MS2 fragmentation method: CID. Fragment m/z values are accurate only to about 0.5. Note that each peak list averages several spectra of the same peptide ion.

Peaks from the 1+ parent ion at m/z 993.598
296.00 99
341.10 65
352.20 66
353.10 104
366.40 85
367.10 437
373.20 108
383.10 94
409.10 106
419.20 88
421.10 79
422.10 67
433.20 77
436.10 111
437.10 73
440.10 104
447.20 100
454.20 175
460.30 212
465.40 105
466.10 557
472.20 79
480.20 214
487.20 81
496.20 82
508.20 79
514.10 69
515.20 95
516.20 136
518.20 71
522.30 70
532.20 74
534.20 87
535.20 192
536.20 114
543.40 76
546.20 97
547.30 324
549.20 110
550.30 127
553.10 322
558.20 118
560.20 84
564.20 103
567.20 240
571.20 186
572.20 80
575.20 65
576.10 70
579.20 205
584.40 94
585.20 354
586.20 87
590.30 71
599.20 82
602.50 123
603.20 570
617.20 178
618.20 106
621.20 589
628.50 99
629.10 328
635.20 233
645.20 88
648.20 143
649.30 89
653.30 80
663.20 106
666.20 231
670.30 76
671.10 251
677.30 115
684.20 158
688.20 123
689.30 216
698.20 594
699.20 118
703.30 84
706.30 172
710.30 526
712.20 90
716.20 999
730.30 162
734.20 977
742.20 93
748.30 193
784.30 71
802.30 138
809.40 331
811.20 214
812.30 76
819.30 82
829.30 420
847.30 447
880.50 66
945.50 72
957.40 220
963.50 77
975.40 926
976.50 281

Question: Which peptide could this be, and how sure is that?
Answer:
1) IAVYSSLIK [confident, 99%]

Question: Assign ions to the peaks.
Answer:
mz,ion
716.20,b7-H2O
734.20,b7
975.40,precursor-H2O
621.20,b6
603.20,b6-H2O
710.30,y6
847.30,b8
829.30,b8-H2O
809.40,y7
547.30,y5
460.30,y4
706.30,a7
516.20,b5-H2O
373.20,y3
447.20,b4
419.20,a4
534.20,b5

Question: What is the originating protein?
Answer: Aspartate ammonia-lyase (aspA, P0AC38), residues 154 to 162.

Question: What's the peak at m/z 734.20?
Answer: Ion: b7. m/z: 734.20. Corresponds to the first 7 residues (IAVYSSL), charge 1+.

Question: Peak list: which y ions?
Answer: y3, y4, y5, y6 and y7.